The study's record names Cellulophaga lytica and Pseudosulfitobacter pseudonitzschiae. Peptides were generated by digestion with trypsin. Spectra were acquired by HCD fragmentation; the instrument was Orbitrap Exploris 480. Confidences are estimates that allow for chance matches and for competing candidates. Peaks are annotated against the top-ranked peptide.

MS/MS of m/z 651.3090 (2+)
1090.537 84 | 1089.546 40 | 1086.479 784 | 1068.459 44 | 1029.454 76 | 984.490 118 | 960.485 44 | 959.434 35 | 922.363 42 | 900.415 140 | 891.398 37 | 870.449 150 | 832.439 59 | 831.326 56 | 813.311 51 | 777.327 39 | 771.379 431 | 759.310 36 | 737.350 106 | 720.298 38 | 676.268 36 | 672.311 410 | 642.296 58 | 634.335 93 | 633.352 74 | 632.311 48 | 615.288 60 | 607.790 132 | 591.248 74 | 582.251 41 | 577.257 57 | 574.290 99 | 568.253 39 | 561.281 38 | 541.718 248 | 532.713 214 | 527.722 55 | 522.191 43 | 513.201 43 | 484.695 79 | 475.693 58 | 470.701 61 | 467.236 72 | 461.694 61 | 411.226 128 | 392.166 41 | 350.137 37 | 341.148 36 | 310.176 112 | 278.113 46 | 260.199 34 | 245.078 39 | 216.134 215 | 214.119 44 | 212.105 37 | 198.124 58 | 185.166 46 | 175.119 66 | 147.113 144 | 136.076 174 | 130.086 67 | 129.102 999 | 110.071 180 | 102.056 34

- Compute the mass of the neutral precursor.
  Neutral mass: 1300.603 Da; formula: (m/z − 1.00728) × 2.

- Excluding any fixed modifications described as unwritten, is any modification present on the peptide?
  No, none.

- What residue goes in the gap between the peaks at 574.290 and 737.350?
  For a gap of 163.060, the match is tyrosine (Y), with residue mass 163.063.

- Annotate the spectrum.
  immonium E = 102.06 | y1-H2O = 129.10 | y1-NH3 = 130.09 | immonium Y = 136.08 | y1 = 147.11 | b2-H2O = 198.12 | b2 = 216.13 | y2 = 310.18 | internal-GEY = 350.14 | y3 = 411.23 | internal-GEYY = 513.20 | y4 = 574.29 | internal-YYYT = 591.25 | y9²⁺ = 607.79 | precursor-H2O²⁺ = 642.30 | y5 = 737.35 | y6 = 900.42 | y7 = 1029.45 | y8-H2O = 1068.46 | y8 = 1086.48

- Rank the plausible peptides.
  * SKGEYYYTYK (confidence 99%)

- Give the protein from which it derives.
  Lipoprotein (Celly_2254, F0RFU9, Cellulophaga lytica), residues 176 to 185.